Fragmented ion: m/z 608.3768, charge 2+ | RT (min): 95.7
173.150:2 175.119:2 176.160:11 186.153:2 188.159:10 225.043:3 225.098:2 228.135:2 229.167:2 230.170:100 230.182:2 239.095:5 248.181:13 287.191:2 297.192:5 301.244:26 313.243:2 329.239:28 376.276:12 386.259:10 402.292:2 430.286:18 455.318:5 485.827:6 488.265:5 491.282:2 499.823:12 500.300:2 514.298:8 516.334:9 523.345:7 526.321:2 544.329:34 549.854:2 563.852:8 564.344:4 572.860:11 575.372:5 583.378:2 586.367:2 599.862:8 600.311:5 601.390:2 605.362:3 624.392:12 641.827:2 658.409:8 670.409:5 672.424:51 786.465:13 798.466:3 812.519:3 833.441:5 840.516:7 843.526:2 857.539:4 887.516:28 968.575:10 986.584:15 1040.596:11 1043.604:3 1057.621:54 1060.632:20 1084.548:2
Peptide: [+229.1629]-VTNPK[+229.1629]QA (prob. 0.98)
PTMs: a TMT 6/10/11-plex tag on the N-terminus and a TMT 6/10/11-plex tag on K5
Molecular formula: C48[13C]8H96N12[15N]2O15
Bonds covered: 6 of 6
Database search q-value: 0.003
Source protein: Alpha-1-antichymotrypsin (SERPINA3, P01011)
Residues: 417-423
Species: Homo sapiens
Neutral mass: 1214.739 Da
Order taken from the database: none
Matched peaks: {"intact tag": 230.17, "a1": 301.24, "b1": 329.24, "a2": 402.29, "b2": 430.29, "b5 2+": 499.82, "a3": 516.33, "b3-H2O": 526.32, "b3": 544.33, "b6 2+": 563.85, "y3": 575.37, "internal-PK[+229.1629]Q": 583.38, "prec-NH3 2+": 599.86, "internal-TNPK[+229.1629]": 670.41, "y4": 672.42, "y5": 786.47, "y6": 887.52}

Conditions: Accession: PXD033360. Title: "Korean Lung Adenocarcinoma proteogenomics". The sample is from Homo sapiens. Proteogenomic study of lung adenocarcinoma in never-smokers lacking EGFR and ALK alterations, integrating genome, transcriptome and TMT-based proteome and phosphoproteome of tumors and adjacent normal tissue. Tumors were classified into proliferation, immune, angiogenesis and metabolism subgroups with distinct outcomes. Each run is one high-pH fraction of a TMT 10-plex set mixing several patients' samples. Sample conditions: material: lung tissue; clinical group: never-smoker lung adenocarcinoma without EGFR or ALK alteration; extract: tryptic peptides, high-pH reversed-phase fraction, global proteome; fraction: 10. Proteins were proteolysed with trypsin. Instrument and fragmentation method: Q Exactive, HCD.